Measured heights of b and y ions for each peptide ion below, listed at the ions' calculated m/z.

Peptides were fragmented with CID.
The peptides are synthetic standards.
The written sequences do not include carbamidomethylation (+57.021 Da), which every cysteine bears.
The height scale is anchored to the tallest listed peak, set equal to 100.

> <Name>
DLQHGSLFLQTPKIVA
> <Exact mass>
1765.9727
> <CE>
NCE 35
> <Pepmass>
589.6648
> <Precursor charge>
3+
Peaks
[435.276, 1%] y8^2
[449.725, 2%] b8^2
[506.267, 10%] b9^2
[527.355, 10%] y5
[551.257, 1%] b5
[570.296, 7%] b10^2
[620.820, 5%] b11^2
[628.403, 5%] y6
[733.394, 3%] b13^2
[751.373, 2%] b7
[756.461, 3%] y7
[789.936, 58%] b14^2
[839.470, 100%] b15^2
[898.442, 4%] b8
[1011.526, 2%] b9

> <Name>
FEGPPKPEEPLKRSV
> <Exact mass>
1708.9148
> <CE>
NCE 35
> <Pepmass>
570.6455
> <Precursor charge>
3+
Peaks
[277.118, 6%] b2
[334.140, 2%] b3
[350.229, 13%] y6^2
[361.219, 2%] y3
[414.751, 18%] y7^2
[441.721, 1%] b8^2
[479.272, 76%] y8^2
[489.314, 7%] y4
[506.243, 2%] b9^2
[528.245, 7%] b5
[554.769, 5%] b10^2
[591.846, 3%] y10^2
[602.398, 3%] y5
[640.372, 10%] y11^2
[675.359, 4%] b12^2
[688.898, 12%] y12^2
[699.451, 7%] y6
[717.409, 100%] y13^2
[753.393, 7%] b7
[781.930, 8%] y14^2
[828.494, 1%] y7
[882.436, 10%] b8
[1011.478, 5%] b9
[1054.589, 4%] y9

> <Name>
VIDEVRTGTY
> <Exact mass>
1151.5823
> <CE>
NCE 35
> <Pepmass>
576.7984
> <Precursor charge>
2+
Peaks
[182.081, 4%] y1
[213.160, 20%] b2
[283.129, 5%] y2
[328.187, 8%] b3
[340.150, 2%] y3
[441.198, 12%] y4
[457.229, 12%] b4
[470.722, 3%] y8^2
[486.261, 12%] b9^2
[527.264, 5%] y9^2
[556.298, 13%] b5
[597.299, 28%] y5
[696.367, 19%] y6
[712.399, 23%] b6
[813.446, 4%] b7
[825.410, 11%] y7
[870.468, 7%] b8
[940.437, 100%] y8
[971.516, 17%] b9
[1053.521, 2%] y9

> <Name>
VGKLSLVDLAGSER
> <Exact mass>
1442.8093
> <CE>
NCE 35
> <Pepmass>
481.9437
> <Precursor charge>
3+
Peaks
[260.130, 2%] y5^2
[285.192, 4%] b3
[299.700, 3%] b6^2
[304.162, 2%] y2
[316.672, 7%] y6^2
[349.234, 5%] b7^2
[374.185, 5%] y7^2
[391.194, 7%] y3
[406.747, 12%] b8^2
[423.719, 1%] y8^2
[448.215, 100%] y4
[463.289, 32%] b9^2
[485.308, 2%] b5
[498.808, 31%] b10^2
[519.252, 42%] y5
[527.319, 5%] b11^2
[570.835, 2%] b12^2
[580.320, 1%] y11^2
[598.392, 6%] b6
[632.336, 4%] y6
[635.356, 2%] b13^2
[672.878, 2%] y13^2
[697.461, 8%] b7
[747.363, 7%] y7
[812.488, 11%] b8
[925.572, 2%] b9

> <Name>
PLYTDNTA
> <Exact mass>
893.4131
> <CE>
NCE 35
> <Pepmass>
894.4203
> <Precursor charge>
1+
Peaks
[305.146, 1%] y3
[374.207, 11%] b3
[475.255, 48%] b4
[590.282, 98%] b5
[704.325, 73%] b6
[797.368, 1%] y7
[805.373, 100%] b7

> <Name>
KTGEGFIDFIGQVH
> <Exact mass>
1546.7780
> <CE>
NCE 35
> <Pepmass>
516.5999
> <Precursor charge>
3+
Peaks
[255.145, 2%] y2
[277.158, 7%] y5^2
[350.692, 9%] y6^2
[367.198, 2%] b7^2
[383.204, 4%] y3
[408.206, 8%] y7^2
[416.214, 2%] b4
[424.711, 6%] b8^2
[440.225, 100%] y4
[464.748, 2%] y8^2
[498.245, 14%] b9^2
[553.309, 21%] y5
[554.787, 38%] b10^2
[583.298, 4%] b11^2
[620.304, 5%] b6
[647.327, 3%] b12^2
[696.862, 4%] b13^2
[700.378, 6%] y6
[733.388, 6%] b7
[815.405, 5%] y7
[848.415, 6%] b8
[995.483, 9%] b9

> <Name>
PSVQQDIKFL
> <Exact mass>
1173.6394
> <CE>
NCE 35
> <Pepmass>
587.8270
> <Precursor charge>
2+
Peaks
[185.092, 2%] b2
[279.170, 20%] y2
[284.160, 3%] b3
[407.265, 15%] y3
[412.219, 7%] b4
[448.745, 2%] b8^2
[520.349, 22%] y4
[522.280, 100%] b9^2
[539.301, 9%] y9^2
[540.278, 12%] b5
[635.376, 5%] y5
[655.305, 32%] b6
[763.435, 5%] y6
[768.389, 34%] b7
[891.493, 6%] y7
[896.484, 36%] b8
[990.562, 6%] y8
[1043.552, 2%] b9
[1077.594, 3%] y9

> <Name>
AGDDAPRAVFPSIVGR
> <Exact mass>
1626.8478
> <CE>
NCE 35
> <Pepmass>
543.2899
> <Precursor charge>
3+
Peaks
[232.140, 2%] y2
[244.093, 6%] b3
[266.166, 1%] y5^2
[314.692, 92%] y6^2
[331.209, 12%] y3
[342.159, 2%] b7^2
[359.120, 9%] b4
[377.678, 6%] b8^2
[388.227, 59%] y7^2
[427.212, 51%] b9^2
[430.157, 19%] b5
[437.761, 2%] y8^2
[444.293, 19%] y4
[473.279, 2%] y9^2
[500.746, 91%] b10^2
[527.210, 13%] b6
[531.325, 42%] y5
[549.272, 1%] b11^2
[551.330, 2%] y10^2
[592.788, 11%] b12^2
[599.856, 51%] y11^2
[628.378, 100%] y6
[635.375, 34%] y12^2
[649.330, 11%] b13^2
[683.311, 2%] b7
[692.888, 17%] y13^2
[698.865, 6%] b14^2
[727.375, 4%] b15^2
[750.402, 40%] y14^2
[754.348, 9%] b8
[775.446, 32%] y7
[778.913, 16%] y15^2
[853.416, 46%] b9
[1000.485, 50%] b10

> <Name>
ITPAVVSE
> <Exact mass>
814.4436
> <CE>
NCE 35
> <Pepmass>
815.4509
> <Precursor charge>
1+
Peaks
[334.161, 1%] y3
[383.229, 2%] b4
[433.229, 3%] y4
[482.297, 27%] b5
[581.366, 65%] b6
[601.319, 100%] y6
[668.398, 19%] b7

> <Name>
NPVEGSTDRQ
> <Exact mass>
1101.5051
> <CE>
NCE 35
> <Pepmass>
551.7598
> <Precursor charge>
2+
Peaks
[212.103, 13%] b2
[303.178, 7%] y2
[311.171, 29%] b3
[332.156, 2%] y6^2
[396.678, 2%] y7^2
[418.204, 11%] y3
[440.214, 38%] b4
[446.212, 27%] y8^2
[478.725, 11%] b9^2
[494.738, 76%] y9^2
[497.235, 9%] b5
[519.252, 31%] y4
[584.267, 4%] b6
[606.284, 20%] y5
[663.306, 100%] y6
[685.315, 2%] b7
[792.348, 80%] y7
[891.417, 13%] y8
[956.443, 13%] b9

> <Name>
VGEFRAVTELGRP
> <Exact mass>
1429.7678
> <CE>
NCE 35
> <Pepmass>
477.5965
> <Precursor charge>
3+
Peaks
[157.097, 5%] b2
[221.642, 2%] y4^2
[272.172, 2%] y2
[286.140, 5%] b3
[329.193, 64%] y3
[330.677, 13%] b6^2
[336.687, 18%] y6^2
[380.211, 26%] b7^2
[421.740, 10%] y8^2
[430.735, 15%] b8^2
[433.208, 3%] b4
[442.277, 39%] y4
[495.256, 22%] b9^2
[499.791, 5%] y9^2
[551.798, 46%] b10^2
[571.320, 23%] y5
[573.325, 22%] y10^2
[580.309, 2%] b11^2
[589.309, 4%] b5
[637.846, 36%] y11^2
[658.359, 16%] b12^2
[660.346, 9%] b6
[666.357, 100%] y12^2
[672.367, 42%] y6
[759.415, 16%] b7
[842.473, 1%] y8
[860.462, 4%] b8
[989.505, 7%] b9

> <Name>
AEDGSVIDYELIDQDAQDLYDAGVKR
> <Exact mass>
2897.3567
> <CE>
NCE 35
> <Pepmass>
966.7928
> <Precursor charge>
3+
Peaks
[460.167, 1%] b5
[530.341, 5%] y5
[559.236, 3%] b6
[618.323, 2%] y11^2
[645.368, 2%] y6
[672.320, 3%] b7
[675.836, 3%] y12^2
[739.865, 4%] y13^2
[787.347, 3%] b8
[797.379, 18%] y14^2
[808.431, 1%] y7
[853.921, 11%] y15^2
[910.463, 13%] y16^2
[921.515, 3%] y8
[950.410, 3%] b9
[1036.542, 2%] y9
[1056.516, 21%] y18^2
[1079.453, 2%] b10
[1114.029, 57%] y19^2
[1164.601, 1%] y10
[1170.571, 100%] y20^2
[1192.537, 3%] b11
[1235.638, 3%] y11
[1263.622, 10%] y22^2
[1292.132, 13%] y23^2
[1305.621, 3%] b12
[1349.646, 34%] y24^2
[1350.665, 22%] y12
[1362.630, 1%] b25^2
[1420.648, 1%] b13
[1478.723, 2%] y13